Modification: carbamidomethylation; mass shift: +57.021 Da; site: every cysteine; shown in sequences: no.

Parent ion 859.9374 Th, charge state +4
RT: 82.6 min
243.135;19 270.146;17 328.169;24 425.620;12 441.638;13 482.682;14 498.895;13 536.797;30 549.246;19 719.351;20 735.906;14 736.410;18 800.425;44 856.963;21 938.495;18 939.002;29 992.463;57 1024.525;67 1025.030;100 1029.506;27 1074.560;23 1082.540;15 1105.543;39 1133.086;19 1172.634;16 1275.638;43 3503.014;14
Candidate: APNDFKLQDFNVGDYIEAVLDRNLAENISR, probability 60%; or something else, probability 40%
Precursor neutral mass: 3435.720 Da
Annotation: [(536.80, "y9²⁺"), (735.91, "y13²⁺"), (736.41, "y13²⁺ isotope"), (800.43, "y14²⁺"), (856.96, "y15²⁺"), (938.50, "y16²⁺"), (939.00, "y16²⁺ isotope"), (1024.53, "y18²⁺"), (1025.03, "y18²⁺ isotope"), (1029.51, "b9")]

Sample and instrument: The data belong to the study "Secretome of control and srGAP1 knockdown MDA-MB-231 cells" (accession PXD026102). The sample analysed here came from Homo sapiens. Sample details: strain: MDA-MB-231; material: conditioned medium (secretome); health: breast cancer; time: 48 h conditioning. The peptides come from proteins digested with trypsin. Instrument used: Q Exactive HF.